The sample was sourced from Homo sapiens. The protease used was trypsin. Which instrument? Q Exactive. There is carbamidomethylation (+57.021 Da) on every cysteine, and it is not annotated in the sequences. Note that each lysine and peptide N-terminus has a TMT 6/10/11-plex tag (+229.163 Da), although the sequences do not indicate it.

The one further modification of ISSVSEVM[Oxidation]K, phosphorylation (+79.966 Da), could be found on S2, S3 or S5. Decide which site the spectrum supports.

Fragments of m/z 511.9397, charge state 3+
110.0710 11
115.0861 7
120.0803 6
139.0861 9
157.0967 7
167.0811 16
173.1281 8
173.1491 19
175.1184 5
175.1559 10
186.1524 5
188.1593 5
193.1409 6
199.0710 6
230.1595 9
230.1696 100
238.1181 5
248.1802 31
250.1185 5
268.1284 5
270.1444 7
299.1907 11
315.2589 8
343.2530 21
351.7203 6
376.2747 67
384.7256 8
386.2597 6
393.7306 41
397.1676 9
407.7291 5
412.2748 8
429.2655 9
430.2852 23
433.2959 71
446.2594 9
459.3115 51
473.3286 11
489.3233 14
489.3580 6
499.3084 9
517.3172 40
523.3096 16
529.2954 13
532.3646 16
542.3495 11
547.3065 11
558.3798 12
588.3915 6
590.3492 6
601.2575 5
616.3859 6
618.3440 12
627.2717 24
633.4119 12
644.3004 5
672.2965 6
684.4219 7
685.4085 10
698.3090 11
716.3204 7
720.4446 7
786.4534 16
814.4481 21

Agreement with b3 at 517.3172 and b4 at 616.3859 is found for S5 but not for S3. The assignment to S5 agrees with b2 at 430.2852, b3 at 517.3172 and b4 at 616.3859, while the assignment to S2 does not. The modification is located at S5, i.e. ISSVS[Phospho]EVM[Oxidation]K.

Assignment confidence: 0.99
Fragment annotation: y1 at 376.2747; y2 at 523.3096; b1 at 343.2530; b2 at 430.2852; b3 at 517.3172; b4 at 616.3859; y2-CH4SO at 459.3115; y3-CH4SO at 558.3798; b2-H2O at 412.2748; b3-H2O at 499.3084; b5-H3PO4 at 685.4085; b6-H3PO4 at 814.4481; a1 at 315.2589; a3 at 489.3233; a4 at 588.3915; cleaved tag at 230.1696